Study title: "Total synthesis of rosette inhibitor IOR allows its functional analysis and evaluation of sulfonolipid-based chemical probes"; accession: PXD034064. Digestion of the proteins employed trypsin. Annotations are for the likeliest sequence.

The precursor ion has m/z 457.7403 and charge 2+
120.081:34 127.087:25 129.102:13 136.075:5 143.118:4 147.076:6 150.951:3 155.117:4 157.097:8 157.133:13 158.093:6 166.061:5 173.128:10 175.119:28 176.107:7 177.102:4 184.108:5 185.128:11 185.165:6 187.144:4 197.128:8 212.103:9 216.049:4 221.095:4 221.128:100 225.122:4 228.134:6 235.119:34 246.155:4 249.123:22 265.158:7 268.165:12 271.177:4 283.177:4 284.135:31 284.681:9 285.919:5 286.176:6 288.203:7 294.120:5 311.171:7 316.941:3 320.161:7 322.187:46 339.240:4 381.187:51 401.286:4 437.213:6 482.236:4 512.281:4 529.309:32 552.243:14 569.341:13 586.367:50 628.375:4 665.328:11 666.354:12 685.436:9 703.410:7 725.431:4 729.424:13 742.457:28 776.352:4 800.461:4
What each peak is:
147.08  y1 +Q
284.14  y2 +H
381.19  y3 +P
482.24  y4 +T
666.35  y6 +AI
249.12  b2 +TF
320.16  b3 +A
221.13  a2
268.17  internal-AIT-H2O
286.18  internal-AIT
120.08  imm(F)
Proposed peptides:
1. TFAITPHQ (near certain)
Calculated mass: 913.4658 Da | Precursor error: +0.3 ppm | Intensity explained: 35% | Bond coverage: 6 of 7 | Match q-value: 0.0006 | Protein match: Uncharacterized protein (PTSG_10906, F2URC4) | Residues: 657-664 | Observed mass: 913.466 Da